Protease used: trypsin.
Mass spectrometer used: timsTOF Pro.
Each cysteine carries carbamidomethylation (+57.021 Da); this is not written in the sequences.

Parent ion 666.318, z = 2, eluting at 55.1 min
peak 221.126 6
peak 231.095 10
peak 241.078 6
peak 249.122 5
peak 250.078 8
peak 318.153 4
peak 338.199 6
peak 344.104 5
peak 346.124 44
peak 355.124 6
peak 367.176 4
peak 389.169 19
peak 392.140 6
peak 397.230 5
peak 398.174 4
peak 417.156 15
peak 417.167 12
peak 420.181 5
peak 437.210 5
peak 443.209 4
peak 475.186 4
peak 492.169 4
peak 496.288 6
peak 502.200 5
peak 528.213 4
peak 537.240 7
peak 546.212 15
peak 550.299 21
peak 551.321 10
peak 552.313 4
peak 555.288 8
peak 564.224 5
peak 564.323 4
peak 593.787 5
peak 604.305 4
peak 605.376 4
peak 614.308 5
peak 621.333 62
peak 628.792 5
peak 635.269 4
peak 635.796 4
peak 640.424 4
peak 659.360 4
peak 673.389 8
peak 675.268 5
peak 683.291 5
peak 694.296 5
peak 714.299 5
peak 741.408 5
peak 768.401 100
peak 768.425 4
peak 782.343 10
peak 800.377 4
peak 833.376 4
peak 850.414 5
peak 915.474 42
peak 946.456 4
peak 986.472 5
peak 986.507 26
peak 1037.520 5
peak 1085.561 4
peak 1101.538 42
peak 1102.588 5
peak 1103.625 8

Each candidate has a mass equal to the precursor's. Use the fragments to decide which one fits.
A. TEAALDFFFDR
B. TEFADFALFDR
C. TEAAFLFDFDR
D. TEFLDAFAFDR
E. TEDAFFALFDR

E; TEDAFFALFDR. Matching the b and y ions to the spectrum gives 3 for A, 8 for B, 3 for C, 3 for D and 12 for E.

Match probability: 0.99
Annotation:
768.401,y6
621.333,y5
346.124,b3
1101.538,y9
915.474,y7
986.507,y8
550.299,y4
546.212,b5-H2O
417.167,b4
782.343,b7
231.095,b2
437.210,y3
564.224,b5
420.181,y3-NH3
604.305,y5-NH3